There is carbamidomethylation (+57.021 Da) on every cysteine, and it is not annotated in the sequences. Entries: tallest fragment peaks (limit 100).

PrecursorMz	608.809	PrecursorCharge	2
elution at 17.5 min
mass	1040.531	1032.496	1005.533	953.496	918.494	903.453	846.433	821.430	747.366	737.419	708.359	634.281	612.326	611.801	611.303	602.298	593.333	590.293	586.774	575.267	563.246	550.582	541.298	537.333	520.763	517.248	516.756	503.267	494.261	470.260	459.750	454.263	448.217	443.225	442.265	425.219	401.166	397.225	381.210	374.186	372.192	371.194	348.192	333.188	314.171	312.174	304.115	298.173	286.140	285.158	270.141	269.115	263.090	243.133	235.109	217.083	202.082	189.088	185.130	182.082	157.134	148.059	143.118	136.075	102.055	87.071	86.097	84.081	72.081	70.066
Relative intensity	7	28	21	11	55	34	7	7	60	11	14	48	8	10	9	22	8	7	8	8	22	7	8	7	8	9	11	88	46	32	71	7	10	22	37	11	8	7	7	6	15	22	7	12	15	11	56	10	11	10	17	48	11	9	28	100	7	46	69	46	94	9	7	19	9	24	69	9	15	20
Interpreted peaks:
- Imm-V, 72.081
- Imm-L/I, 86.097
- Imm-E, 102.055
- a2, 157.134
- b2, 185.130
- int(EGV), 286.140
- b3, 314.171
- y3, 333.188
- b4, 371.194
- y7^2+, 374.186
- a5, 442.265
- y9-18^2+, 443.225
- y4, 448.217
- b5, 470.260
- y10^2+, 516.756
- y5, 563.246
- y6, 634.281
- y7, 747.366
- y8, 846.433
- y9, 903.453
- y10, 1032.496
Candidate sequences:
1. AIEGVLADDASR (99%)
Mods: none
Bond coverage: 8 of 11
Protein match: Type VI secretion system contractile sheath small subunit (tssB, A0ABR6V4B1)
Residues: 140-151

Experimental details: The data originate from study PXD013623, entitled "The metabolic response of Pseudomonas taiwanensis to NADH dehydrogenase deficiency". Organism(s): Pseudomonas taiwanensis. The sample: strain: VLB120; material: cells. Digested with trypsin. Instrument = 6550 iFunnel Q-TOF LC/MS.